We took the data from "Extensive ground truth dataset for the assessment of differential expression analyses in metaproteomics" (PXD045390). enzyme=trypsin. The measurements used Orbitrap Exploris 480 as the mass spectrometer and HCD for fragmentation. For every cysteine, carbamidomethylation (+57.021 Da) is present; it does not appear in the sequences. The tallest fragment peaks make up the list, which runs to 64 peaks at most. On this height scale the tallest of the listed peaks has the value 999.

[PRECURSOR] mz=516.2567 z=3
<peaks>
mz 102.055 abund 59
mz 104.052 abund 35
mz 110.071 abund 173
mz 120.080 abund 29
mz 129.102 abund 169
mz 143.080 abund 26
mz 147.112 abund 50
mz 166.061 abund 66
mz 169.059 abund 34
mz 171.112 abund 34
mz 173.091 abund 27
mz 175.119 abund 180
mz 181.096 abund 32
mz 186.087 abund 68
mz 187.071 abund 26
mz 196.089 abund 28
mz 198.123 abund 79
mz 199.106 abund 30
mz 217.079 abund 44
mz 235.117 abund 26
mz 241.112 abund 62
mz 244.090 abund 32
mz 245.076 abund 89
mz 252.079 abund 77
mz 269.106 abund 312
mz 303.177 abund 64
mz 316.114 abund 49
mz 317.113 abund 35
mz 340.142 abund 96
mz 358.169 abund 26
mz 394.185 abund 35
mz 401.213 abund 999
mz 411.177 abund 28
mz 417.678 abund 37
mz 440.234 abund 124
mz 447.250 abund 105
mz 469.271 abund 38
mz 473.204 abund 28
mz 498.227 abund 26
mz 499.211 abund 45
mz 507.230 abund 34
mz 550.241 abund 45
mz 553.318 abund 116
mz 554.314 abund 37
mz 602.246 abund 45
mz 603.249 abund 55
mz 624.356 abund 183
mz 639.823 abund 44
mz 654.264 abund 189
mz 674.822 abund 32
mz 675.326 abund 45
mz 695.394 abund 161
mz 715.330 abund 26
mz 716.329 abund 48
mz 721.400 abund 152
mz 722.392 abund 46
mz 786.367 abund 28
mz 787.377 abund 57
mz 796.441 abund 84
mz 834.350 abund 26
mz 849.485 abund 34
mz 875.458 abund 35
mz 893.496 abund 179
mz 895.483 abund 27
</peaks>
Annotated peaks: immonium E (102.055), immonium M (104.052), immonium H (110.071), AA internal (143.080), GE-H2O internal (169.059), PT-CO internal (171.112), TA internal (173.091), y1 (175.119), PT-H2O internal (181.096), AGG internal (186.087), GE internal (187.071), PT internal (199.106), a2 (241.112), GGE internal (244.090), b2 (269.106), y2 (303.177), b3 (340.142), b4 (411.177), b9-H2O++ (417.678), y3 (440.234), y8++ (447.250), y4 (553.318), y5 (624.356), y13++ (639.823), b7 (654.264), y6 (695.394), y7 (796.441), b9-H2O (834.350), y8 (893.496)
Sequence: MHAAGGEPTAALHQR
Certainty: near certain
Elemental formula: C64H103N23O20S; Monoisotopic mass: 1545.7470 Da; Precursor mass error: +0.8 ppm; Explained intensity: 49%; Backbone bonds with an ion: 11 of 14